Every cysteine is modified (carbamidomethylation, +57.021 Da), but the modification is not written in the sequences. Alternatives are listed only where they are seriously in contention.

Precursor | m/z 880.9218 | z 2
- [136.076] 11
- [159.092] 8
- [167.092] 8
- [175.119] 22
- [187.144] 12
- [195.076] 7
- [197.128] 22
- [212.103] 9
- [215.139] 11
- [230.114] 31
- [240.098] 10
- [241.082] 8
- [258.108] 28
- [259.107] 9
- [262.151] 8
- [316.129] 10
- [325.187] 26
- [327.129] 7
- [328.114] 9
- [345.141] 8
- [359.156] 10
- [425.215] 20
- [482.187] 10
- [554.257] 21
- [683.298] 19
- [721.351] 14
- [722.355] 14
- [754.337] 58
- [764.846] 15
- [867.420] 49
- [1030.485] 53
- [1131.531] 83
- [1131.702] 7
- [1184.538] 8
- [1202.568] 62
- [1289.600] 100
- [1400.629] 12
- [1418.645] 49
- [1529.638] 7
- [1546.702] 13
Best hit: LTQESATYIAEEYSR
How sure: secure, 99%
Formula: C76H117N19O29
Mass error: +1.5 ppm
Bonds covered: 13 of 14
Organism: Homo sapiens
Measured neutral mass: 1759.829 Da
Assignments:
| m/z | ion |
|---|---|
| 1289.600 | y11 |
| 1131.531 | y9 |
| 1202.568 | y10 |
| 754.337 | y6 |
| 1030.485 | y8 |
| 1418.645 | y12 |
| 867.420 | y7 |
| 230.114 | internal-TQ |
| 258.108 | internal-QE |
| 325.187 | b3-H2O |
| 197.128 | b2-H2O |
| 175.119 | y1 |
| 554.257 | y4 |
| 425.215 | y3 |
| 683.298 | y5 |
| 764.846 | y13-H2O++ |
| 1546.702 | y13 |
| 187.144 | a2 |
| 1400.629 | y12-H2O |
| 215.139 | b2 |
| 136.076 | immonium Y |
| 359.156 | internal-TQE |
| 240.098 | internal-QE-H2O |
| 212.103 | internal-TQ-H2O |
| 262.151 | y2 |
| 345.141 | internal-QES |
| 327.129 | internal-QES-H2O |

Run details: Taxonomy: Homo sapiens. Sample conditions: clinical group: histologically normal; time: adult; material: B cells; extract: basic reversed-phase peptide fractionation; method: basic reversed-phase fractionation, LTQ Orbitrap Elite; fraction: 02. The fragments were produced by HCD.